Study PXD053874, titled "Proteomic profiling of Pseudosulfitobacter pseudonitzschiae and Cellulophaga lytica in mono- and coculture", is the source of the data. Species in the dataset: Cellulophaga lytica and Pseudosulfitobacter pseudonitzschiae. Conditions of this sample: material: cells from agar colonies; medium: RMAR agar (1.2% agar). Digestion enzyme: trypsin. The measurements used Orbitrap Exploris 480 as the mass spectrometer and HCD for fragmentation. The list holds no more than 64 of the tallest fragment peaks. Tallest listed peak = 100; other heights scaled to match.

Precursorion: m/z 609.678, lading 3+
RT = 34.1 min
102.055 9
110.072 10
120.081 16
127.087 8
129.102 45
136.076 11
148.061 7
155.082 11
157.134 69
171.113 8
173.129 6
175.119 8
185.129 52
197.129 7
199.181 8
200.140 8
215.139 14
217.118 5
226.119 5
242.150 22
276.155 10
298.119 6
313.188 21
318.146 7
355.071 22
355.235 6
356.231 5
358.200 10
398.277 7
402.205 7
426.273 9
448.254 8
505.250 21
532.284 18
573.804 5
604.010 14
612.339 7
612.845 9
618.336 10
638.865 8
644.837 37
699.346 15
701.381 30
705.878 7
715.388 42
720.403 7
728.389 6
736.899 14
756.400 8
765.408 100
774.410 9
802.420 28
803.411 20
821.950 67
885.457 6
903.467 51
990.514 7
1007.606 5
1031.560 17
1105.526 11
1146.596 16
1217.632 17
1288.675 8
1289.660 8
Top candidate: ALIGALAADKTSPLGSWR (very strong, 99%)
Mods: none; Calculated mass: 1826.0050 Da; Bonds covered: 14 of 17; Species: Cellulophaga lytica; Peptide ends: one end was not made by the enzyme
Fragment assignments: a2 = 157.13, internal-IG = 171.11, y1 = 175.12, b2 = 185.13, internal-IGA = 242.15, internal-GALA = 313.19, b4 = 355.24, y6++ = 358.20, a5 = 398.28, b5 = 426.27, y4 = 505.25, y10++ = 573.80, precursor-NH3+++ = 604.01, y5 = 618.34, y12++ = 644.84, y13++ = 701.38, y6 = 715.39, y14-NH3++ = 728.39, y14++ = 736.90, y15-H2O++ = 756.40, y15++ = 765.41, y7 = 802.42, y16++ = 821.95, y8-H2O = 885.46, y8 = 903.47, b11-H2O = 1007.61, y9 = 1031.56, y10 = 1146.60, y11 = 1217.63, y12 = 1288.68